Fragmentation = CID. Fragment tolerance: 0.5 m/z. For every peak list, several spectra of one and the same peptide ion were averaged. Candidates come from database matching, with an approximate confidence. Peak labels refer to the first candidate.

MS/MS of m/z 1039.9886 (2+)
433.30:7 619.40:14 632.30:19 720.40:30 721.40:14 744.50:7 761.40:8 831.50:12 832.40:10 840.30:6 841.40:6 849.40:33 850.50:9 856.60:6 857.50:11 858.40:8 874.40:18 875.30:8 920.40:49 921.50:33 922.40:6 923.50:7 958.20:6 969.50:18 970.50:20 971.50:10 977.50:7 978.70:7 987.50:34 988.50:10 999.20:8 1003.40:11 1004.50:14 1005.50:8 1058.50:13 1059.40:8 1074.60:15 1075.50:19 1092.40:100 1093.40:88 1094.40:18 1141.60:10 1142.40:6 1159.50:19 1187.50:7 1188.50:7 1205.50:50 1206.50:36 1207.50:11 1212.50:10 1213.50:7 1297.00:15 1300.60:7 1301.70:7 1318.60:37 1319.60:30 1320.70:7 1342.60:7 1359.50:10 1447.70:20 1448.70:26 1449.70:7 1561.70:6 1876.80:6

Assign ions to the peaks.
m/z 433.30: y4
m/z 619.40: y5
m/z 720.40: y6
m/z 849.40: y7
m/z 920.40: y8
m/z 1092.40: y10
m/z 1205.50: y11
m/z 1318.60: y12
m/z 1447.70: y13
m/z 632.30: b5
m/z 761.40: b6
m/z 874.40: b7
m/z 987.50: b8
m/z 1058.50: b9
m/z 1159.50: b10
m/z 1359.50: b12
m/z 1003.40: y9-H2O
m/z 1004.50: y9-NH3
m/z 1075.50: y10-NH3
m/z 1187.50: y11-H2O
m/z 1300.60: y12-H2O
m/z 857.50: b7-NH3
m/z 969.50: b8-H2O
m/z 970.50: b8-NH3
m/z 1141.60: b10-H2O
m/z 1212.50: b11-H2O
m/z 1342.60: b12-NH3
m/z 721.40: y6+i
m/z 850.50: y7+i
m/z 858.40: b7-NH3+i
m/z 875.30: b7+i
m/z 921.50: y8+i
m/z 971.50: b8-NH3+i
m/z 988.50: b8+i
m/z 1005.50: y9-NH3+i
m/z 1059.40: b9+i
m/z 1093.40: y10+i
m/z 1142.40: b10-H2O+i
m/z 1206.50: y11+i
m/z 1319.60: y12+i

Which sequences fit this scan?
  M(ox)EQNLELLATAETWDNGK: 0.99

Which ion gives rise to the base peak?
The signal at m/z 1092.40 corresponds to y10, namely the last 10 residues (ATAETWDNGK), charge 1+.

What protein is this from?
Aldehyde dehydrogenase B (aldB, P37685), residues 97 to 114.

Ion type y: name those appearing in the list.
y4, y5, y6, y7, y8, y10, y11, y12 and y13.

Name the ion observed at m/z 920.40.
m/z 920.40 is due to y8, that is, the last 8 residues (AETWDNGK), charge 1+.